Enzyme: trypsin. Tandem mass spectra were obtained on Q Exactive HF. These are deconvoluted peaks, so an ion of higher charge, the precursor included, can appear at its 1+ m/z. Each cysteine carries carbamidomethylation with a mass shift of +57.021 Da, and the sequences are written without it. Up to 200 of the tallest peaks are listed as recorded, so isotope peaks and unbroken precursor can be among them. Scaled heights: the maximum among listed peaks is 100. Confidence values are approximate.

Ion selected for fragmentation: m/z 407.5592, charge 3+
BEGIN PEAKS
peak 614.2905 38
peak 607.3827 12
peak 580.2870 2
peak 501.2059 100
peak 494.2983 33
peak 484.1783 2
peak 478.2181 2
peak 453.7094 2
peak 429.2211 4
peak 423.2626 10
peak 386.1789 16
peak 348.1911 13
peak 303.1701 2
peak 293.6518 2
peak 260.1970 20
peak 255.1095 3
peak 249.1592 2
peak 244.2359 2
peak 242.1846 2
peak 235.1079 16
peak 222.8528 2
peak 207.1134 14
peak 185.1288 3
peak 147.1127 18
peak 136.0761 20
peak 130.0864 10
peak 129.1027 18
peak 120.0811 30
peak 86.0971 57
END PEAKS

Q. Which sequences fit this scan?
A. DRNDLIAYLK (high, 99%)

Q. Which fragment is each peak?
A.
immonium L/I: 86.10
y1-18: 129.10
y1-17: 130.09
immonium Y: 136.08
y1: 147.11
internal-IA: 185.13
internal-AY-28: 207.11
internal-AY: 235.11
y2-18: 242.18
b2-17: 255.11
y2: 260.20
internal-IAY: 348.19
b3: 386.18
y3: 423.26
b4-17: 484.18
y4: 494.30
b4: 501.21
y5: 607.38
b5: 614.29

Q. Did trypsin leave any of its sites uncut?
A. No cut occurred after R2, so the count is 1.

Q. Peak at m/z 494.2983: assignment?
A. m/z 494.2983 corresponds to y4, i.e. the last 4 residues (AYLK), charge 1+.

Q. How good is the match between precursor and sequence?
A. Referenced to the computed m/z of 407.5593, the error is -0.3 ppm.

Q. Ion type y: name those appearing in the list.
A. y1, y2, y3, y4 and y5.